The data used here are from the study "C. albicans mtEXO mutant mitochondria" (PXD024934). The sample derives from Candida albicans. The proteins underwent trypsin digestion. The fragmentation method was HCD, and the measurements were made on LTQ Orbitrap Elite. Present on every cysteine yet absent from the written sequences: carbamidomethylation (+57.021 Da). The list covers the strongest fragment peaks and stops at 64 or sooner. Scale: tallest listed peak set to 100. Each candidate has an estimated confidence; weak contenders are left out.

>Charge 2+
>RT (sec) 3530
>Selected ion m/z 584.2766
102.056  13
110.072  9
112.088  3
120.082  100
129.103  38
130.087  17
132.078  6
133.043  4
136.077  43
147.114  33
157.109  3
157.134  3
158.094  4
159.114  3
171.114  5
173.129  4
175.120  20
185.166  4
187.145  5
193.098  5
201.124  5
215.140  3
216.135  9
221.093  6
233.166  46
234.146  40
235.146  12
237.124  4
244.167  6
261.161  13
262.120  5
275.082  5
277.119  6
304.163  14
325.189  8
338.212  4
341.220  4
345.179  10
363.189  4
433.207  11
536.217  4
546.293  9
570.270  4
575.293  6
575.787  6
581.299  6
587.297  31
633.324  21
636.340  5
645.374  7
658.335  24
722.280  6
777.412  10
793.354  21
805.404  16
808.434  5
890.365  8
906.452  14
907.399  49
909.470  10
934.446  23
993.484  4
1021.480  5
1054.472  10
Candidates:
  LFNCSIEER | probable
Modified residues: only the fixed ones; Chemical formula: C49H78N14O17S; Calculated mass: 1166.5390 Da; Cleavages seen: 8 of 8; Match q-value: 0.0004; Protein's organism: Candida albicans; Measured neutral mass: 1166.539 Da
Identified fragments: Imm-E 102.056 | Imm-R-NH3 112.088 | Imm-F 120.082 | Imm-C(cam) 133.043 | y1-H2O 157.109 | y1-NH3 158.094 | y1 175.120 | a2 233.166 | b2 261.161 | y2 304.163 | y3 433.207 | y4 546.293 | y5 633.324 | y6 793.354 | y7-NH3 890.365 | y7 907.399 | y8 1054.472
Probable co-eluting peptide: RAPFDAFESK, 2+, precursor 584.30. Ions: y1 147.114 | y2 234.146 | y3 363.189 | y5 581.299 | b5 587.297 | b6 658.335 | b7 805.404 | b8 934.446 | b9 1021.480